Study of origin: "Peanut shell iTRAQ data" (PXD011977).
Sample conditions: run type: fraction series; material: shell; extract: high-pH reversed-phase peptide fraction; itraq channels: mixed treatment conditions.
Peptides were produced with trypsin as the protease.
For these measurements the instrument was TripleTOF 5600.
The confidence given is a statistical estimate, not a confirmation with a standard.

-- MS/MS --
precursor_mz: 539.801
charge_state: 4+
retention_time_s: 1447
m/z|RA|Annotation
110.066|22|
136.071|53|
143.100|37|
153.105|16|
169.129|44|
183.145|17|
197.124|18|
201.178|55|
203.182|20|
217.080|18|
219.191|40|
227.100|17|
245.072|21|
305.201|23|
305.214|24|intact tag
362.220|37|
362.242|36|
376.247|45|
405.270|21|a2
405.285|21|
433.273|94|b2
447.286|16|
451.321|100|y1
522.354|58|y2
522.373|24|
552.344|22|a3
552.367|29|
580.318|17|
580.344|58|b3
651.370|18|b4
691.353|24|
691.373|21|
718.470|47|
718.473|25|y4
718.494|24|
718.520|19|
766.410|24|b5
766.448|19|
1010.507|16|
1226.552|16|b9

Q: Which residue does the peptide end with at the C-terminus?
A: Lysine [K].

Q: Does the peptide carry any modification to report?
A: Yes, it bears an iTRAQ 8-plex tag on the N-terminus and an iTRAQ 8-plex tag on K15.

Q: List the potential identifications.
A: (itraq8)-GAFADEDSELVPVAK(itraq8) (high)

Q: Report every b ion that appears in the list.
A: b2, b3, b4, b5 and b9.

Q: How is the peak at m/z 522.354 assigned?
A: The ion y2 gives the peak at m/z 522.354; it corresponds to the last 2 residues (AK), charge 1+.

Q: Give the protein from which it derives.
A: Eukaryotic translation initiation factor 5B (Ahy_A09g041678, A0A445BDH9), residues 725 to 739; it is shared, with other genes numbering 1.

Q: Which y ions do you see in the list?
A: y1, y2 and y4.